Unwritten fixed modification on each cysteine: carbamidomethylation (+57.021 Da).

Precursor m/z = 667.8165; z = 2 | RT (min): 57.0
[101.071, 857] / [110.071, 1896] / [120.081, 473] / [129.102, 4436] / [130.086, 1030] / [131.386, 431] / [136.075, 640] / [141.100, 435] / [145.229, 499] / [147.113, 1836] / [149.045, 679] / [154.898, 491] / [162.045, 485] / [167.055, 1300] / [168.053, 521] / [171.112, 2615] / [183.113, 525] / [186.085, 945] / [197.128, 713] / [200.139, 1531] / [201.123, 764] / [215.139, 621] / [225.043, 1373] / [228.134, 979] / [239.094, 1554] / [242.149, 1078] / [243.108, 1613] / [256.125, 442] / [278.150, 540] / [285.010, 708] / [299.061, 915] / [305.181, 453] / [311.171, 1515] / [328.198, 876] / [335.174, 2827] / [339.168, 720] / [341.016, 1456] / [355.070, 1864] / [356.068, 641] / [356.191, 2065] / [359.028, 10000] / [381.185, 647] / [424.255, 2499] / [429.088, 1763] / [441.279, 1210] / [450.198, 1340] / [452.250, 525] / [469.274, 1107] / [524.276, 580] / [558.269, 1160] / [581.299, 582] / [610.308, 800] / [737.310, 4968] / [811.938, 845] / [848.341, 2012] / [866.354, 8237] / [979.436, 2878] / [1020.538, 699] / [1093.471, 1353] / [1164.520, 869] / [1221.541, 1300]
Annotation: y1 147.113 | y2 278.150 | y3 335.174 | y4 450.198 | y7 737.310 | y8 866.354 | y9 979.436 | y10 1093.471 | y11 1164.520 | y12 1221.541 | b2 171.112 | b3 242.149 | b4 356.191 | b5 469.274 | y1-18 129.102 | y1-17 130.086 | y8-18 848.341 | b4-17 339.168 | b5-17 452.250 | b6-17 581.299 | a4 328.198 | a5 441.279 | internal AN 186.085 | internal NI-28 200.139 | internal NI 228.134 | internal GAN 243.108
Top candidate: LGANIEATDDGMK (0.99)
Mods: none
Calculated monoisotopic mass: 1333.6184 Da
Error: +0.0 ppm
Intensity explained: 55%
Bond coverage: 10 of 12
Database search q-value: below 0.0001
Observed mass: 1333.618 Da
Order taken from the database: A7-D9

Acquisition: The sample comes from Bacillus atrophaeus ATCC 9372. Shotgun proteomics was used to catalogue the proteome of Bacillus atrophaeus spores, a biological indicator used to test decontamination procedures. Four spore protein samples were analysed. Conditions of this sample: strain: ATCC 9372; material: spores; extract: SDS-PAGE single band, trypsin digest. The enzyme used for digestion was trypsin. For these measurements the instrument was Q Exactive HF.